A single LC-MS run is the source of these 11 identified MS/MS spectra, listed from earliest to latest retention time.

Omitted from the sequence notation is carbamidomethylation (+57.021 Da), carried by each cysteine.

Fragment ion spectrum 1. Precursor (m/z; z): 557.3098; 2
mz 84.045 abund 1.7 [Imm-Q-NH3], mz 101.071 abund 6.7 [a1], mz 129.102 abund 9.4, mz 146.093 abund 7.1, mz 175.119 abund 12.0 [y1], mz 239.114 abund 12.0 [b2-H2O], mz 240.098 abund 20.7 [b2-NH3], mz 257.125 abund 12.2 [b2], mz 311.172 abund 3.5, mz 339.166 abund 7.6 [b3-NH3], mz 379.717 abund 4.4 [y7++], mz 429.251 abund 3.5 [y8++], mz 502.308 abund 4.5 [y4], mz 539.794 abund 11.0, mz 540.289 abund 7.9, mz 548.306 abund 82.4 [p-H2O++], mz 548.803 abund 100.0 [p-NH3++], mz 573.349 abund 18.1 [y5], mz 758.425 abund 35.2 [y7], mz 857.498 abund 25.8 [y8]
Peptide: QQVGQAAQKR
Posterior probability: 99%
PTMs: none; Bond coverage: 5 of 9

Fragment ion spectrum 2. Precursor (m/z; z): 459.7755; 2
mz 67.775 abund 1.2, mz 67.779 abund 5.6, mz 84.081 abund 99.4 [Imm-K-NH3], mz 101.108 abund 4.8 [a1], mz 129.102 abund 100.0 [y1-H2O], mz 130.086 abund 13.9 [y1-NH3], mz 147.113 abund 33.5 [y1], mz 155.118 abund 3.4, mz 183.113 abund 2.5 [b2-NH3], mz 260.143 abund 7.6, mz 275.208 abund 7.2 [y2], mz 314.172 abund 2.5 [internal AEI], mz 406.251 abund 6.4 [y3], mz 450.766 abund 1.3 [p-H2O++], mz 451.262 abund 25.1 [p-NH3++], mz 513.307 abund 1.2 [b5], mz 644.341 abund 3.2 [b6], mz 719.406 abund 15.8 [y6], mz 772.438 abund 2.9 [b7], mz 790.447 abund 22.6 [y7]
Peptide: KAAEIMKK
Posterior probability: 99%
PTMs: none; Bond coverage: 5 of 7

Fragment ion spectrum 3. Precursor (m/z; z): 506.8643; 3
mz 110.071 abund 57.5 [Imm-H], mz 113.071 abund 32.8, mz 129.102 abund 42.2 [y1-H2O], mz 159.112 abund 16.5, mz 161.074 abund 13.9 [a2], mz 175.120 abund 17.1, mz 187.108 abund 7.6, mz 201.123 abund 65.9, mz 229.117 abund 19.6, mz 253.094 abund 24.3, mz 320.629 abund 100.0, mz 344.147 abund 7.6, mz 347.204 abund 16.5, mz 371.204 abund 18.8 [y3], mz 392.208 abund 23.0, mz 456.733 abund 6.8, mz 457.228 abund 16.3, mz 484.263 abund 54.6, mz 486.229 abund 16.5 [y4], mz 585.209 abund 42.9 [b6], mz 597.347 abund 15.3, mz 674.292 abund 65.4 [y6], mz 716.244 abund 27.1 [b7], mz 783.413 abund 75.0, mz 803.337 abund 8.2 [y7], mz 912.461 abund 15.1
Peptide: GMDHGSMEGMDHSK
Posterior probability: 90%
PTMs: none; Bond coverage: 5 of 13

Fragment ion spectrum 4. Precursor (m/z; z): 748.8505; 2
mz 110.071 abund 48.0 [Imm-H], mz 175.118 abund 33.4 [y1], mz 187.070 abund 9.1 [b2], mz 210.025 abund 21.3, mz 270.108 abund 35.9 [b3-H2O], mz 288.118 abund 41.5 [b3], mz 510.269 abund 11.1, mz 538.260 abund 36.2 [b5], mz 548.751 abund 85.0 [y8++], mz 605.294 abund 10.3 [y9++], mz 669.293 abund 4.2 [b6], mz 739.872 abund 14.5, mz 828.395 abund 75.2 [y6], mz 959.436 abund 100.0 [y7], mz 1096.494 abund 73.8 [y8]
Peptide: DATLHMSQFYQR
Posterior probability: 99%
PTMs: none; Bond coverage: 6 of 11

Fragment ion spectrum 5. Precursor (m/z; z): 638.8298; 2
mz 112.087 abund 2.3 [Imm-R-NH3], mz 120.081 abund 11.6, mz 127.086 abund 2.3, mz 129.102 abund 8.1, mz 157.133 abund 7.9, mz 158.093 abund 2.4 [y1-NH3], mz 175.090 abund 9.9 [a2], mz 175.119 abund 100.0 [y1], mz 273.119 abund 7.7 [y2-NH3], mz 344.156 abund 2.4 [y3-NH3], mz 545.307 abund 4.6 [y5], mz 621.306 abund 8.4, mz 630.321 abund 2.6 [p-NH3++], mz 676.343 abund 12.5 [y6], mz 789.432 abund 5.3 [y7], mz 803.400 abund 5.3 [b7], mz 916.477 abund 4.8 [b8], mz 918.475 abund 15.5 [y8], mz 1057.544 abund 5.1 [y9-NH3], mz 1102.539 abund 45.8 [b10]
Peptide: AMREIMALADR
Posterior probability: 99%
PTMs: none; Bond coverage: 7 of 10

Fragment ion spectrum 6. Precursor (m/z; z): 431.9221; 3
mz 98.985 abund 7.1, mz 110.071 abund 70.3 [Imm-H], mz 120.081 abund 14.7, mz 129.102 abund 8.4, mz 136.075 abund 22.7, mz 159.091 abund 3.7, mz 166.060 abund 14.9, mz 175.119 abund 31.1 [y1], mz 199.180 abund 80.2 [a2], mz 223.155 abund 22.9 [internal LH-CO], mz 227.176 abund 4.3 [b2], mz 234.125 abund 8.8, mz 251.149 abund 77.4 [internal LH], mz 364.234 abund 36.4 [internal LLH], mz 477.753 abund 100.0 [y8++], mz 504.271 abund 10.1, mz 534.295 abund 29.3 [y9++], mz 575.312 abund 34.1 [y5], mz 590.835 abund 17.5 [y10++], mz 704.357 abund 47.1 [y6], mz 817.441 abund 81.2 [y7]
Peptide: LLLHLEASLER
Posterior probability: 99%
PTMs: none; Bond coverage: 7 of 10

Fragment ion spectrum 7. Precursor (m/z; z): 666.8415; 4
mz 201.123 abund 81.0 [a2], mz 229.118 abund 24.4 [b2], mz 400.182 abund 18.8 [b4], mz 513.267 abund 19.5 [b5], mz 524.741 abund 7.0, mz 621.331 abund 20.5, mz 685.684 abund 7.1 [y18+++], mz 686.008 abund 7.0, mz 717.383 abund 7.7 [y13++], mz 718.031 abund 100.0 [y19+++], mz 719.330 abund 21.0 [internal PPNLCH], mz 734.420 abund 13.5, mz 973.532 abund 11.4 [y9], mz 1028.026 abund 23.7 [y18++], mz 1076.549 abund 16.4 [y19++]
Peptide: DLGNLPPNLCHPSYLAEQAKELGK
Posterior probability: 90%
PTMs: only the fixed ones; Bond coverage: 6 of 23

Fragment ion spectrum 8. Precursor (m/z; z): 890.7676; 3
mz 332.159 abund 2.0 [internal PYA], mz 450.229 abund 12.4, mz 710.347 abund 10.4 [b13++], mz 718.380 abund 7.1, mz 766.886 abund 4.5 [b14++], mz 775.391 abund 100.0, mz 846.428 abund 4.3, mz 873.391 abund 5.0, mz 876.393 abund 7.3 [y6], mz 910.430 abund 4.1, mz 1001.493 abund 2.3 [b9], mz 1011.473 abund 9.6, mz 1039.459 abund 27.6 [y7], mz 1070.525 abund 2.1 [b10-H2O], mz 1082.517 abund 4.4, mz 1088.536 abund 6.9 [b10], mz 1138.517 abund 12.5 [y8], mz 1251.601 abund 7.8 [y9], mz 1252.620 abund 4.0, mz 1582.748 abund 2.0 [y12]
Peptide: TRKDAQSDVSPYALVYNYYFNR
Posterior probability: 90%
PTMs: none; Bond coverage: 6 of 21

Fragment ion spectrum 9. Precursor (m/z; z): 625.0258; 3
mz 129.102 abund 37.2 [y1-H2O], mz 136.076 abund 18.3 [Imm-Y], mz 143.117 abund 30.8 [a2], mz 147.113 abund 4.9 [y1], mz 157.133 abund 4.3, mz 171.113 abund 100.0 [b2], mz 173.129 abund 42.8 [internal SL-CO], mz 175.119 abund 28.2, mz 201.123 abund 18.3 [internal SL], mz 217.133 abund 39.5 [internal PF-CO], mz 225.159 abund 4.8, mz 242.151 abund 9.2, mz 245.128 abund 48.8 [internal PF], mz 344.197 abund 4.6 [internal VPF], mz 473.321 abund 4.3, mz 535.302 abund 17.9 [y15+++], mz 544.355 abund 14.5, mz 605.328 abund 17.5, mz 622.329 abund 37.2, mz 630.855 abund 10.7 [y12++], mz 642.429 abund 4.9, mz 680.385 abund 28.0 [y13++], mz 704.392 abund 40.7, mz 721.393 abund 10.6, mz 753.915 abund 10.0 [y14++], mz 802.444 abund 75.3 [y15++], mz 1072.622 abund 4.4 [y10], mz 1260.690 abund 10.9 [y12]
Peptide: VAVPFVSTGHYSLLAALK
Posterior probability: 90%
PTMs: none; Bond coverage: 7 of 17

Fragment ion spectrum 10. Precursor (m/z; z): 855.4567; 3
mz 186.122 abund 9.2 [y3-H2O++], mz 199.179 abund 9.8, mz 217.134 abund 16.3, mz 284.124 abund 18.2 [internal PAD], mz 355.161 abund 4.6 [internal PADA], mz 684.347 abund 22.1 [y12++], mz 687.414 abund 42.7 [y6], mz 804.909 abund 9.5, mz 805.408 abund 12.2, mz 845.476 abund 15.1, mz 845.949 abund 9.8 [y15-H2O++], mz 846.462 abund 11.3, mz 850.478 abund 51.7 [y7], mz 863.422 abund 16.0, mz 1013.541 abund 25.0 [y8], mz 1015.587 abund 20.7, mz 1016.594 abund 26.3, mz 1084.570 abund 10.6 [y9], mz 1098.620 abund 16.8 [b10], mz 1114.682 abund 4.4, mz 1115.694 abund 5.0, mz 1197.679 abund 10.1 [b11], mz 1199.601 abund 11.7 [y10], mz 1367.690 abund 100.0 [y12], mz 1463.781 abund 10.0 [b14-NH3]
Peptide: VEKDLLGTLEVPADAYYGIQTLR
Posterior probability: 90%
PTMs: none; Bond coverage: 7 of 22

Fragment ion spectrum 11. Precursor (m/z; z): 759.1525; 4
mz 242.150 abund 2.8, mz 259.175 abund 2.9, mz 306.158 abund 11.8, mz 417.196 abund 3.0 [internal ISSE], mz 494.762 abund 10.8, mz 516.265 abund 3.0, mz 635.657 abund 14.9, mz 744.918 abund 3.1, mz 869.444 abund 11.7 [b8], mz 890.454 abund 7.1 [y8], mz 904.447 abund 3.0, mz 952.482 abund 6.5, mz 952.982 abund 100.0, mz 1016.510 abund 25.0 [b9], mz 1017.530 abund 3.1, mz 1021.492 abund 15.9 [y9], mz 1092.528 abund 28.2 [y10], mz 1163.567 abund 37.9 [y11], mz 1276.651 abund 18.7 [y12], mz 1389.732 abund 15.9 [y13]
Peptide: LAQQKGDQFISSELVLLAAMDENSKLGK
Posterior probability: 90%
PTMs: none; Bond coverage: 8 of 27

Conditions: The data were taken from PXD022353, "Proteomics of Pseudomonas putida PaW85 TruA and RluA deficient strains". The sample is from Pseudomonas putida KT2440. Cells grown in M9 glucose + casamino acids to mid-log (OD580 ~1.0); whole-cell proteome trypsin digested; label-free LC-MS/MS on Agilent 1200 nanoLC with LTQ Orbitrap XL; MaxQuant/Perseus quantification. The protease used was trypsin. Acquisition instrument: LTQ Orbitrap XL.